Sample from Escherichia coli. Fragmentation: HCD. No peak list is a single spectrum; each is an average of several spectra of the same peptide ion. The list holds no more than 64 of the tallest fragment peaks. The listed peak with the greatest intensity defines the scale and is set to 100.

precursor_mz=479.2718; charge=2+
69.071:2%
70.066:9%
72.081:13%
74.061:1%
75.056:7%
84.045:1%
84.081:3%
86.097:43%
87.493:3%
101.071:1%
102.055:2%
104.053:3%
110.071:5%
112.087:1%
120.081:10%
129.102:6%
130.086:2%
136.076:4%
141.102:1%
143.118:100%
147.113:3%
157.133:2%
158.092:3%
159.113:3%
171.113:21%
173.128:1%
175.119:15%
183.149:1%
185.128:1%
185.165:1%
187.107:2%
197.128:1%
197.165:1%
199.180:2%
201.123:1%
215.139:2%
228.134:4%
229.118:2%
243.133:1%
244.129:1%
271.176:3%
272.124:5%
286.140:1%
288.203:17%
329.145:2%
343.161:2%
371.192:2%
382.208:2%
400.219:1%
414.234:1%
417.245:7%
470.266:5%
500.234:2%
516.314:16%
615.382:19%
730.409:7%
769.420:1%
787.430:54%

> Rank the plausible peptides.
1. GIGDVVEIR, very high

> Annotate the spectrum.
72.081 is imm V | 84.045 is imm E-H2O | 86.097 is imm L/I | 102.055 is imm E | 112.087 is imm R-NH3 | 143.118 is a2 | 158.092 is y1-NH3 | 171.113 is b2 | 175.119 is y1 | 201.123 is int(VE-CO) | 215.139 is int(EI-CO) | 228.134 is b3 | 229.118 is int(VE) | 243.133 is int(EI) | 271.176 is y2-NH3 | 272.124 is int(GDV) | 286.140 is int(IGD) | 288.203 is y2 | 343.161 is b4 | 371.192 is int(GDVV) | 400.219 is y3-NH3 | 417.245 is y3 | 470.266 is precursor-H2O^2 | 516.314 is y4 | 615.382 is y5 | 730.409 is y6 | 769.420 is y7-H2O | 787.430 is y7

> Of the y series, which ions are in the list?
y1, y2, y3, y4, y5, y6 and y7.

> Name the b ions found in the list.
b2, b3 and b4.

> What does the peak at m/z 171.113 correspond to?
The ion b2 accounts for m/z 171.113: the first 2 residues (GI), charge 1+.

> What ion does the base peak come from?
The ion at m/z 143.118 is a2, corresponding to the first 2 residues (GI), charge 1+, minus CO.